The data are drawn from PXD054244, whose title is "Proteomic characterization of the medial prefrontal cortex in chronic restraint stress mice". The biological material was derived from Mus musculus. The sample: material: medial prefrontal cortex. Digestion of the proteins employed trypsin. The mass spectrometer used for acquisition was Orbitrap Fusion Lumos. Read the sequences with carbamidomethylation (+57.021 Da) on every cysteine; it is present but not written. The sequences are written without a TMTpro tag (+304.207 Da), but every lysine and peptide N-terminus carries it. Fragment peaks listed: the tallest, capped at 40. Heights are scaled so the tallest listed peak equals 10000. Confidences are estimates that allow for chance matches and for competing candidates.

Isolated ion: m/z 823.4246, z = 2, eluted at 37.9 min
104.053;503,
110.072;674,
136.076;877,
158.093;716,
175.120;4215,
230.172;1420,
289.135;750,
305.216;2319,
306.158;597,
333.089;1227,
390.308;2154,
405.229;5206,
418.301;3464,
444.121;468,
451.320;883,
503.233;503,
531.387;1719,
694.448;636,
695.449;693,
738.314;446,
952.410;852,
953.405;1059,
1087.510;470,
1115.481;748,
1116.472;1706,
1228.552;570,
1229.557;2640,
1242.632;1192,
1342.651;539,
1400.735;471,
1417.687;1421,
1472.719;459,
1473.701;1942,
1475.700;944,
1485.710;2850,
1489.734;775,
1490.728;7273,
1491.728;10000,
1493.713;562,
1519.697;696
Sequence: ILYSQCGDVMR
Match confidence: 99%
PTMs: only the fixed ones
Calculated monoisotopic mass: 1644.8288 Da
Precursor error: +3.5 ppm
Matched intensity: 41%
Bond coverage: 6 of 10
Organism: Mus musculus
Order not fixed by the main ion series: S4-D8
Peaks accounted for: 175.120 = y1; 306.158 = y2; 405.229 = y3; 952.410 = y8; 1115.481 = y9; 1228.552 = y10; 418.301 = b1; 531.387 = b2; 694.448 = b3; 158.093 = y1-NH3; 289.135 = y2-NH3; 503.233 = y4-NH3; 390.308 = a1; 333.089 = internal-CGD; 104.053 = imm M; 136.076 = imm Y; 305.216 = intact tag